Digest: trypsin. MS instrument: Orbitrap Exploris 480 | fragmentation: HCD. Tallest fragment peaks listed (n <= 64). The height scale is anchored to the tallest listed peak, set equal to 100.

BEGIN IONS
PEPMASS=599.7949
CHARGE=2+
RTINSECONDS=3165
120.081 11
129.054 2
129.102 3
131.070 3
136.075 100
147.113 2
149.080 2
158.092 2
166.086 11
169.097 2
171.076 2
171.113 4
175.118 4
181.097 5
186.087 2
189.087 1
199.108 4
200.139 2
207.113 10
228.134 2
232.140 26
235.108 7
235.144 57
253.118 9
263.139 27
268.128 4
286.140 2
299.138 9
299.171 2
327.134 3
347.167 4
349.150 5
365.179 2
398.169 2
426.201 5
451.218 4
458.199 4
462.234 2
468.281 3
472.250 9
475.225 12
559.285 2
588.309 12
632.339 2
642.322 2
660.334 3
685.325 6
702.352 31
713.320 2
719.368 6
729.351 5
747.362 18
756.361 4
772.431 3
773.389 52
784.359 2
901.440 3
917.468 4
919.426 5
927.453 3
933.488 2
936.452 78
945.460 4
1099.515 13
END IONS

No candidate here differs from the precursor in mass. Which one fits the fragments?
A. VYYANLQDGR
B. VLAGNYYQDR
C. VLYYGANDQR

A fits best.

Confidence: 0.99
Annotation: 175.118 -> y1, 232.140 -> y2, 347.167 -> y3, 475.225 -> y4, 588.309 -> y5, 702.352 -> y6, 773.389 -> y7, 936.452 -> y8, 1099.515 -> y9, 263.139 -> b2, 426.201 -> b3, 158.092 -> y1-NH3, 458.199 -> y4-NH3, 685.325 -> y6-NH3, 756.361 -> y7-NH3, 919.426 -> y8-NH3, 235.144 -> a2, 186.087 -> internal-AN, 200.139 -> internal-NL-CO, 207.113 -> internal-YA-CO, 228.134 -> internal-NL, 235.108 -> internal-YA, 299.138 -> internal-YY-CO, 299.171 -> internal-ANL, 327.134 -> internal-YY, 349.150 -> internal-YAN, 398.169 -> internal-YYA, 462.234 -> internal-YANL, 136.075 -> imm. Y